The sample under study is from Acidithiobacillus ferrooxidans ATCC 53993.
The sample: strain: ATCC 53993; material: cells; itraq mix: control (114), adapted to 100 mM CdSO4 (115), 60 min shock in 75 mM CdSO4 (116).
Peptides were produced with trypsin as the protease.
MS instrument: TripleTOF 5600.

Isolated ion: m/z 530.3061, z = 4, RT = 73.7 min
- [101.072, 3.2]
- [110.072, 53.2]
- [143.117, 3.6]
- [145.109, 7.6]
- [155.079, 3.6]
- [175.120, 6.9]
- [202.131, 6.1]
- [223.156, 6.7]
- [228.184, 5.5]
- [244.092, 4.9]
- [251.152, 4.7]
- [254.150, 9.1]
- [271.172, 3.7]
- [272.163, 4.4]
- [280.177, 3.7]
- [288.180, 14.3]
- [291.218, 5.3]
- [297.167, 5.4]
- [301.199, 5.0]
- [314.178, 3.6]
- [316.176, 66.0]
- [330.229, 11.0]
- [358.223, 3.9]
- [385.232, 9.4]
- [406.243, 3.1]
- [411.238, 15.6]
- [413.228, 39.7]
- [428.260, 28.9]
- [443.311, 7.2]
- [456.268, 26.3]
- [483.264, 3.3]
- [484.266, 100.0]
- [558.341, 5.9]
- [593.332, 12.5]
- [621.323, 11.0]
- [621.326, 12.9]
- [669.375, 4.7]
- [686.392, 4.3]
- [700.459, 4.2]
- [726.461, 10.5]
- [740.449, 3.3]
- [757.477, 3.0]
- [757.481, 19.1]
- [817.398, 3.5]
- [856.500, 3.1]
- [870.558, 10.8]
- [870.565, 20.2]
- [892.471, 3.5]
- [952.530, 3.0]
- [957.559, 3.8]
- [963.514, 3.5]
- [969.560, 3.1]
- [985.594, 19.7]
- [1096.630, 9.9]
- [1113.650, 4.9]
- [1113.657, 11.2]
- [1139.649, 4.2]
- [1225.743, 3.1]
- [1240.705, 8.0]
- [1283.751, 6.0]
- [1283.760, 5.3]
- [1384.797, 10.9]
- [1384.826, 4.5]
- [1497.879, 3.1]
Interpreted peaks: 101.072 immonium Q, 110.072 immonium H, 145.109 cleaved tag, 175.120 y1, 202.131 b1, 223.156 int HI-28, 244.092 int QD, 251.152 int HI, 254.150 int PGV, 272.163 int ITG, 288.180 a2, 314.178 y3-17, 316.176 b2, 385.232 a3, 411.238 y4-17, 413.228 b3, 428.260 y4, 443.311 int LGK(itraq4), 456.268 a4, 484.266 b4, 558.341 int DLGK(itraq4), 593.332 a5, 621.323 b5, 700.459 y5, 740.449 y6-17, 757.481 y6, 870.565 y7, 892.471 b8, 985.594 y8, 1096.630 y9-17, 1113.650 y9, 1283.760 y11, 1384.797 y12, 1497.879 y13
Hits: {"(itraq4)-GNPAHITGLQDLGK(itraq4)PGVR": "secure"}
PTMs: an iTRAQ 4-plex tag on the N-terminus and an iTRAQ 4-plex tag on K14
Chemical formula: C87[13C]6H156N28[15N]2O26
Mass error: +0.2 ppm
Intensity explained: 77%
Species: Acidithiobacillus ferrooxidans